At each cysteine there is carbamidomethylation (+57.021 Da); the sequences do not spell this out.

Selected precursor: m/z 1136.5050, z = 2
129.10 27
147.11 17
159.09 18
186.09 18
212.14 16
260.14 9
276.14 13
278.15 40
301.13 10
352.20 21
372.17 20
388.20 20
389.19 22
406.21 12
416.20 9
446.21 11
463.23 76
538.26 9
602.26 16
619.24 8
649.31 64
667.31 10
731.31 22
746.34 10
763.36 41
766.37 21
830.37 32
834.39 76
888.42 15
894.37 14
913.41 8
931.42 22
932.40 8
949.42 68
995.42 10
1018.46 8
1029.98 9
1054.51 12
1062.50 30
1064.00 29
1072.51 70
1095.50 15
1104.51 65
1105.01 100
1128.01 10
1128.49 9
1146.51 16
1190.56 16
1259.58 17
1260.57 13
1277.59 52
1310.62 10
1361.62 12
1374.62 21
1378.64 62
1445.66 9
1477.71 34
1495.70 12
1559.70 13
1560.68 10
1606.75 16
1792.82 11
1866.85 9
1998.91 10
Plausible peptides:
  KM(ox)GM(ox)GEEVTSQIDANWGQMK (secure)
Formula: C93H150N26O34S3 | Calculated mass: 2270.9970 Da | Precursor mass error: -0.7 ppm | Matched intensity: 80% | Bonds covered: 16 of 19 | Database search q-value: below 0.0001 | Observed mass: 2270.995 Da
Fragment matches: 129.10 y1-H2O; 147.11 y1; 159.09 imm(W); 186.09 internal AN; 212.14 b2-CH4SO; 260.14 y2-H2O; 276.14 b2; 278.15 y2; 301.13 internal NW; 372.17 internal ANW; 388.20 y3-H2O; 389.19 y3-NH3; 406.21 y3; 416.20 b4-CH4SO; 446.21 y4-NH3; 463.23 y4; 602.26 b6-CH4SO; 649.31 y5; 731.31 b7-CH4SO; 746.34 y6-NH3; 763.36 y6; 830.37 b8-CH4SO; 834.39 y7; 894.37 b8; 931.42 b9-CH4SO; 932.40 y8-NH3; 949.42 y8; 995.42 b9; 1062.50 y9; 1104.51 p-CH4SO(2+); 1105.01 p-CH4SO(2+) isotope; 1146.51 b11-CH4SO; 1190.56 y10; 1259.58 y11-H2O; 1260.57 y11-NH3; 1277.59 y11; 1361.62 y12-NH3; 1374.62 b13-CH4SO; 1378.64 y12; 1445.66 b14-CH4SO; 1477.71 y13; 1559.70 b15-CH4SO; 1606.75 y14; 1792.82 y16

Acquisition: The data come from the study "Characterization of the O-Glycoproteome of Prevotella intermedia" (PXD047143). In terms of species, the sample is from Prevotella intermedia ATCC 25611 = DSM 20706. Recorded for this sample: strain: ATCC 25611. The digesting enzyme was trypsin. MS/MS acquired on Orbitrap Fusion Lumos.